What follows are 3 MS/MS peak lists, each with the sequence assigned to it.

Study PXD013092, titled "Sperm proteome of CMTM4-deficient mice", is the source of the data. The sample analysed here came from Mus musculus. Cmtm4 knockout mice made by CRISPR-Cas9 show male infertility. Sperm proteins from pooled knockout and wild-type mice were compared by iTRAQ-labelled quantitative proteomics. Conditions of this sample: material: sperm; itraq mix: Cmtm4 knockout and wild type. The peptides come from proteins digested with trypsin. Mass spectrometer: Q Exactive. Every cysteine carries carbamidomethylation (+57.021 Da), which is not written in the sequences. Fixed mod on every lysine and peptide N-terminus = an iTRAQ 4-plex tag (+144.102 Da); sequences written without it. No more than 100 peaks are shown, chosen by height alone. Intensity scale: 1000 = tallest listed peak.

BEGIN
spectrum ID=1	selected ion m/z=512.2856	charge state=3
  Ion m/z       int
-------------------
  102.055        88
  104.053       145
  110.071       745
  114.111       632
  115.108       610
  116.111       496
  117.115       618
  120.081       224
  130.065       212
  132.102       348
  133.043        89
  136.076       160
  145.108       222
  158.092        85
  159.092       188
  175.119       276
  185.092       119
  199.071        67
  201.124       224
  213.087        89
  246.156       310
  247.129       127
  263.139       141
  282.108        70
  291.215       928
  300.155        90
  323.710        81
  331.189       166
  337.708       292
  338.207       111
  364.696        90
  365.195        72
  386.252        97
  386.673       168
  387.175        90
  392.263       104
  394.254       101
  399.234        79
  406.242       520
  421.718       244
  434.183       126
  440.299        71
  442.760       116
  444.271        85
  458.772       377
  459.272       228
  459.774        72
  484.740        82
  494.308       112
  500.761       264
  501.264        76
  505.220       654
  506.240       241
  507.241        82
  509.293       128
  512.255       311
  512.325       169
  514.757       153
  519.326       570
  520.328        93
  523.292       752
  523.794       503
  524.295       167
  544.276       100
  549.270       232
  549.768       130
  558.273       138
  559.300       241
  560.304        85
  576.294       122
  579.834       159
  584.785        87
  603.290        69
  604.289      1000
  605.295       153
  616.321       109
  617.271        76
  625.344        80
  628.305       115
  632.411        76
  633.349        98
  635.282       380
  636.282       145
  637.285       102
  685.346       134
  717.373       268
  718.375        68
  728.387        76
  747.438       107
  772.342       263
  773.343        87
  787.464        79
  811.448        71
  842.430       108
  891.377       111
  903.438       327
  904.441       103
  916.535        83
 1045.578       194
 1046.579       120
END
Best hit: CEAVIADILDK (prob. 0.99)
Chemical formula: C61[13C]6H115N15[15N]2O21S | Residues the ladder does not order: C1-E2
Peaks accounted for: 102.06 is immonium E | 114.11 is reporter ion | 115.11 is reporter ion | 116.11 is reporter ion | 117.12 is reporter ion | 133.04 is immonium C(cam) | 145.11 is tag ion | 291.22 is y1 | 300.16 is internal EAV | 406.24 is y2 | 434.18 is b2 | 505.22 is b3 | 519.33 is y3 | 520.33 is y3+i | 576.29 is a4 | 604.29 is b4 | 605.30 is b4+i | 632.41 is y4 | 717.37 is b5 | 718.38 is b5+i | 747.44 is y5 | 903.44 is b7 | 904.44 is b7+i

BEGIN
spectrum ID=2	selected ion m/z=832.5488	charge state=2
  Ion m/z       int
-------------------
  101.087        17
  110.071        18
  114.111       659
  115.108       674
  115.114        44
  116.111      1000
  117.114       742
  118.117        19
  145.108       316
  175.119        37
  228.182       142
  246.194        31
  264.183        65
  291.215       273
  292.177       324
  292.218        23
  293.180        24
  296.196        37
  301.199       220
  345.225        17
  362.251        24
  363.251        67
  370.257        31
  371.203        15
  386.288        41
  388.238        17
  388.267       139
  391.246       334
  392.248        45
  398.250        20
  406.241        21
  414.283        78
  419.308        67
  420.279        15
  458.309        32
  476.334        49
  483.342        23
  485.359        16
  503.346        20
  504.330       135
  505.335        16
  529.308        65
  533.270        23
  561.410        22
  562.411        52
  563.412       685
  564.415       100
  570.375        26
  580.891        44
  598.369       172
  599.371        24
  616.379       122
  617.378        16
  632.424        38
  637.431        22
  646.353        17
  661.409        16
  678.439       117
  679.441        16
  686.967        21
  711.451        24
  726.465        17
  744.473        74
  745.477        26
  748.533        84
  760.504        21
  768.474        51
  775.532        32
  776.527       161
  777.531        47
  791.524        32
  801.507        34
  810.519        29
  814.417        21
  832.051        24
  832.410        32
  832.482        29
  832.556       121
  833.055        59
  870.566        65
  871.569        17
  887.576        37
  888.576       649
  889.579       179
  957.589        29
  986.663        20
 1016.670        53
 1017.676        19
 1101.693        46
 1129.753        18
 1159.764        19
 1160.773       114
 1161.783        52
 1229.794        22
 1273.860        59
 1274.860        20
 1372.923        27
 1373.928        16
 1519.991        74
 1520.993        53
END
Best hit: FVIKPIDKK (prob. 0.99)
Chemical formula: C69[13C]12H138N16[15N]4O16 | Residues the ladder does not order: none
Peaks accounted for: 114.11 is reporter ion | 115.11 is reporter ion | 115.11 is reporter ion | 116.11 is reporter ion | 117.11 is reporter ion | 118.12 is reporter ion+i | 145.11 is tag ion | 264.18 is a1 | 291.22 is y1 | 292.18 is b1 | 292.22 is y1+i | 293.18 is b1+i | 363.25 is a2 | 370.26 is internal KP | 386.29 is internal IK | 391.25 is b2 | 392.25 is b2+i | 476.33 is a3 | 483.34 is internal IKP | 485.36 is internal VIK | 504.33 is b3 | 505.34 is b3+i | 563.41 is y2 | 564.42 is y2+i | 580.89 is y6(2+) | 598.37 is internal KPID | 599.37 is internal KPID+i | 637.43 is y7(2+) | 661.41 is y3-NH3 | 678.44 is y3 | 679.44 is y3+i | 686.97 is y8(2+) | 748.53 is a4 | 776.53 is b4 | 777.53 is b4+i | 791.52 is y4 | 832.56 is precursor(2+) | 833.06 is precursor(2+)+i | 870.57 is y5-H2O | 871.57 is y5-H2O+i | 888.58 is y5 | 889.58 is y5+i | 986.66 is b6 | 1101.69 is b7 | 1160.77 is y6 | 1161.78 is y6+i | 1273.86 is y7 | 1274.86 is y7+i | 1372.92 is y8 | 1373.93 is y8+i

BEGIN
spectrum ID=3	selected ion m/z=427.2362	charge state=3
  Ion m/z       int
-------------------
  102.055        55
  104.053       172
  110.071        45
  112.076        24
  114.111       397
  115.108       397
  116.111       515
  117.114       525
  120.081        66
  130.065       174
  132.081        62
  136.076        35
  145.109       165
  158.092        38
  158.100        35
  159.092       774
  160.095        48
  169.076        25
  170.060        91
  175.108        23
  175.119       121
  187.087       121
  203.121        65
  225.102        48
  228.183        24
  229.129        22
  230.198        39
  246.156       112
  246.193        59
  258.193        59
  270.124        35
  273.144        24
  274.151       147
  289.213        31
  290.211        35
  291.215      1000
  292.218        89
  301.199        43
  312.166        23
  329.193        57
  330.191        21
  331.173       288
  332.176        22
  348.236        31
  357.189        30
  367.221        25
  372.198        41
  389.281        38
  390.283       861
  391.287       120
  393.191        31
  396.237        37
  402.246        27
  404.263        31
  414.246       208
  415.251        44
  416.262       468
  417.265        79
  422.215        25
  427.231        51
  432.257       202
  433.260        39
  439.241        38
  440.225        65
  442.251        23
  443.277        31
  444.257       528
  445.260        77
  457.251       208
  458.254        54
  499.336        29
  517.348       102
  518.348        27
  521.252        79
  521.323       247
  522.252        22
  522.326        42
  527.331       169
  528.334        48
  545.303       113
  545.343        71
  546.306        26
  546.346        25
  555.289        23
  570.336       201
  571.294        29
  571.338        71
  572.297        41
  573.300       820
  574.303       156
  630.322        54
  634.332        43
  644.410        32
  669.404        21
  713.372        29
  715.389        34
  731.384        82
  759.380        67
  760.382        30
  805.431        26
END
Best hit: EGIEWMVK (prob. 0.99)
Chemical formula: C53[13C]6H94N12[15N]2O15S | Residues the ladder does not order: none
Peaks accounted for: 102.06 is immonium E | 104.05 is immonium M | 114.11 is reporter ion | 115.11 is reporter ion | 116.11 is reporter ion | 117.11 is reporter ion | 145.11 is tag ion | 159.09 is immonium W | 160.10 is immonium W+i | 246.16 is a1 | 274.15 is b1 | 291.22 is y1 | 292.22 is y1+i | 331.17 is b2 | 332.18 is b2+i | 390.28 is y2 | 391.29 is y2+i | 416.26 is a3 | 417.27 is a3+i | 444.26 is b3 | 445.26 is b3+i | 521.32 is y3 | 522.33 is y3+i | 545.30 is a4 | 546.31 is a4+i | 555.29 is b4-H2O | 573.30 is b4 | 574.30 is b4+i | 731.38 is a5 | 759.38 is b5 | 760.38 is b5+i